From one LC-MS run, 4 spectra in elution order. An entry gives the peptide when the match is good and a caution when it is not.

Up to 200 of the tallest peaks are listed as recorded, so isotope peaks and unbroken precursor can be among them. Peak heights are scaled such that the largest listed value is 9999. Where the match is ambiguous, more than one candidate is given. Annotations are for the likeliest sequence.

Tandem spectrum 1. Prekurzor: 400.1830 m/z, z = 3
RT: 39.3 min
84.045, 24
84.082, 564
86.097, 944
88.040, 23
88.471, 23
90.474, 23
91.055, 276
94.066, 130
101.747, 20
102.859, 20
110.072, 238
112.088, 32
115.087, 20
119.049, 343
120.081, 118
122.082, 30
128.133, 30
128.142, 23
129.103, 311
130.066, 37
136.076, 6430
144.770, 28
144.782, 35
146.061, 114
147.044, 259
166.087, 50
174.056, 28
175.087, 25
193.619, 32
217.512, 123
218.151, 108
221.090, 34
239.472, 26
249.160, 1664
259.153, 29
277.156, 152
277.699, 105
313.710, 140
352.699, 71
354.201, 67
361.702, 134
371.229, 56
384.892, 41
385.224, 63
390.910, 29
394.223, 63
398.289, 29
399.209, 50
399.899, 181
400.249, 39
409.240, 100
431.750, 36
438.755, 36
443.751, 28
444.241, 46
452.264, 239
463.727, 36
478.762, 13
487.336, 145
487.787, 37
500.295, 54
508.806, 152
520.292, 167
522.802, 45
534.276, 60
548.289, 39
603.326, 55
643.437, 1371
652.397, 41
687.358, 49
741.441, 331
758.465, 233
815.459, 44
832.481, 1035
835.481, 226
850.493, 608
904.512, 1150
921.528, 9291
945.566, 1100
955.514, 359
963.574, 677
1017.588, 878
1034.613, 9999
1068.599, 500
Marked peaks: none made
Best candidate: unknown

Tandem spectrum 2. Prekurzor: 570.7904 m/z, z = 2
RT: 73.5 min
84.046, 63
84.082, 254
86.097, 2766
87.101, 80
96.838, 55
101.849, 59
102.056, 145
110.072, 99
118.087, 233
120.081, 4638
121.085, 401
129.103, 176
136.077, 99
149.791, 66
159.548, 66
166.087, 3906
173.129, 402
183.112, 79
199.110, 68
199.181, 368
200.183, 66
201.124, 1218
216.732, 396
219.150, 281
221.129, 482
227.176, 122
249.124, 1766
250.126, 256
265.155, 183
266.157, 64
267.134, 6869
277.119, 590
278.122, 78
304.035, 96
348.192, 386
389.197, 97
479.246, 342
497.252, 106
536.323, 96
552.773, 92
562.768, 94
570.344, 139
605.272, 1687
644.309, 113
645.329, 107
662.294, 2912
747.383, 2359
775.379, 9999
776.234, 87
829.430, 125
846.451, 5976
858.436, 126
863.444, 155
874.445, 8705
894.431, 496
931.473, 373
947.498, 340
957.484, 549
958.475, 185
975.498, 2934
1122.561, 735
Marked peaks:
b7	775.38
b8	874.45
y2	267.13
a8	846.45
imm(F)	120.08
y1	166.09
b9	975.50
b6	662.29
imm(L/I)	86.10
a7	747.38
y2-H2O	249.12
b5	605.27
int VT	201.12
b9-H2O	957.48
int VT-CO	173.13
imm(F) 13C	121.09
y3-H2O	348.19
b9-H2O++	479.25
a9	947.50
y2-H2O 13C	250.13
b9-NH3	958.48
b3	389.20
imm(L/I) 13C	87.10
int VT-H2O	183.11
Best candidate: RTMTDGLVTF
Probability: 95%
Alternatives: none

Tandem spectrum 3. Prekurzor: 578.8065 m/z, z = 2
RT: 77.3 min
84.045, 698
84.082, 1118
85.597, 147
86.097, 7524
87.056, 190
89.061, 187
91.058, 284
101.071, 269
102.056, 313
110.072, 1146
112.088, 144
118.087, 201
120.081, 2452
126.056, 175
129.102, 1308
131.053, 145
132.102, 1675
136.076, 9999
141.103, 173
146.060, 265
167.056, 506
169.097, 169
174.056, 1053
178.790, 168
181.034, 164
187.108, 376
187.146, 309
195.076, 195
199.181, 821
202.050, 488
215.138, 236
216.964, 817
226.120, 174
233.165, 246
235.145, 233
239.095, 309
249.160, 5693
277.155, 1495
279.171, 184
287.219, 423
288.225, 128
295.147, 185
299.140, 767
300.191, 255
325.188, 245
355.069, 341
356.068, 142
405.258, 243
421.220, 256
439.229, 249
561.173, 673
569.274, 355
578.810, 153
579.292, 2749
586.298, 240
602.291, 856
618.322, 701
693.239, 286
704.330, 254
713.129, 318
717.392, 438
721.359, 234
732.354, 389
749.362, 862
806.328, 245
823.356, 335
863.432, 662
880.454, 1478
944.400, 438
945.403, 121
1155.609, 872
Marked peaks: none made
Best candidate: unknown

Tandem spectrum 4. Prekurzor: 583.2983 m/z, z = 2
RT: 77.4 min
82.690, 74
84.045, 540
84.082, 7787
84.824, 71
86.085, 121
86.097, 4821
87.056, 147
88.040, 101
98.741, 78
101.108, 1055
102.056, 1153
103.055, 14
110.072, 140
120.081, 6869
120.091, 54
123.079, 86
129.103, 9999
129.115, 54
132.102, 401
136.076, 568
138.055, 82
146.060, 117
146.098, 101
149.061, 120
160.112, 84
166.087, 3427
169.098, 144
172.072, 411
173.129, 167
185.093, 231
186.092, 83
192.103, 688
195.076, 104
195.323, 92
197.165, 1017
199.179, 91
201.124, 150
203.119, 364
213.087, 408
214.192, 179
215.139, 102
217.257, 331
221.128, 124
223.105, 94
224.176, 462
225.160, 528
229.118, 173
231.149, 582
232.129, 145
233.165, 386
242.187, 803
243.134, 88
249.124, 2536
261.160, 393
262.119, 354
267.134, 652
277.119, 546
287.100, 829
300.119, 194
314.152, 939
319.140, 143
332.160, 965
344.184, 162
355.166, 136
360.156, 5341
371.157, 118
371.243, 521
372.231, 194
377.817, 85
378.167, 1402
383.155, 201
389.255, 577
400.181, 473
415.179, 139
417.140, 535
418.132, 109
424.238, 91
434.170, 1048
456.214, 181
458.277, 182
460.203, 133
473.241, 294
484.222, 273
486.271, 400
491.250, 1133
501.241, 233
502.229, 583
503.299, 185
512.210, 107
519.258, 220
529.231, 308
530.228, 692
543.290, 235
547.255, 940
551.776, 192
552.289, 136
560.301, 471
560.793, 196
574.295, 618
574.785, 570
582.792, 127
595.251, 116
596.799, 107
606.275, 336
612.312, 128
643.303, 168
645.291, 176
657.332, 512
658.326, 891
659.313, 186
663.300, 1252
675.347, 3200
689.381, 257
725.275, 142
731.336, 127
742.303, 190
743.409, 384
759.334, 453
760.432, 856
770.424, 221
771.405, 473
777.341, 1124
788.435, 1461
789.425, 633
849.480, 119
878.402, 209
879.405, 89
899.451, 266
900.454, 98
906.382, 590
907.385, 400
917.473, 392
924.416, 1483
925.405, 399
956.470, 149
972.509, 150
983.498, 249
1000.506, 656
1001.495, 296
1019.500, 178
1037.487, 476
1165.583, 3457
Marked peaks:
imm(K-NH3)	84.08
imm(F)	120.08
imm(L/I)	86.10
prec	1165.58
y1	166.09
y2-H2O	249.12
y7	924.42
y3-H2O	378.17
imm(E)	102.06
y4-H2O	491.25
a1	101.11
b2	242.19
b8	1000.51
y2	267.13
prec-H2O++	574.30
y7-H2O	906.38
prec-NH3++	574.79
imm(Y)	136.08
imm(E-H2O)	84.05
b2-NH3	225.16
b5	657.33
y8	1037.49
b2-H2O	224.18
y7-H2O 13C	907.39
b7	899.45
b8-NH3	983.50
b6	770.42
y8++	519.26
a2	214.19
y8-H2O	1019.50
int LET	344.18
a8	972.51
imm(H)	110.07
imm(D)	88.04
b7 13C	900.45
Best candidate: KLDYHLETF
Probability: 90%
Alternatives: none

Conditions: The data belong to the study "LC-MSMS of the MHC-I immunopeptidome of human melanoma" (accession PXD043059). organism=Homo sapiens. The peptides went into the measurement without being digested by a protease. Data were collected on orbitrap.